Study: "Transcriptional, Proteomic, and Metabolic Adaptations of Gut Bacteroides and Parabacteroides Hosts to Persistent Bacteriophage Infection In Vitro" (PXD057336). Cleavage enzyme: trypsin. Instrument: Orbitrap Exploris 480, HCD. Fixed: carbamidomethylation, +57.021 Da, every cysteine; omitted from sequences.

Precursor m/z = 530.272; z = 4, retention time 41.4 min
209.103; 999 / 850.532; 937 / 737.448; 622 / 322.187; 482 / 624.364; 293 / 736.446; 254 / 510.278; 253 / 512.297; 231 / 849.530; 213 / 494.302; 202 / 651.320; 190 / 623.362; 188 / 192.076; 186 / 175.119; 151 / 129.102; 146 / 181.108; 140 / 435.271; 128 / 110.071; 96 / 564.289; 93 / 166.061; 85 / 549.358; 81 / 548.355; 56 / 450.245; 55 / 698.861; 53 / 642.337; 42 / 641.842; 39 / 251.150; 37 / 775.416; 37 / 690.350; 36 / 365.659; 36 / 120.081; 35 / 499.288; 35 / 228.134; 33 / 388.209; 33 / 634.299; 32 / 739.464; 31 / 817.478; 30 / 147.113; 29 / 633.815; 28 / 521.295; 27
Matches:
  INNNKEKVDINNASNFQR, high, 90%
Modified residues: none | Theoretical neutral mass: 2117.0614 Da | Share of listed intensity explained: 11% | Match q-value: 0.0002 | Source protein: Translation initiation factor IF-2 (infB, A0A139KU12) | Residues: 335-352 | Protein's organism: Bacteroides intestinalis
Peak annotations: 175.119 is y1, 450.245 is y3, 564.289 is y4, 651.320 is y5, 228.134 is b2, 641.842 is b11(2+), 698.861 is b12(2+), 634.299 is y5-NH3, 690.350 is b12-NH3(2+), 120.081 is immonium F
Further peaks fit a co-eluting peptide: AHLILPTHR (2+, m/z 529.32): 209.103 is b2, 322.187 is b3, 435.271 is b4, 510.278 is y4, 548.355 is b5, 623.362 is y5, 736.446 is y6, 849.530 is y7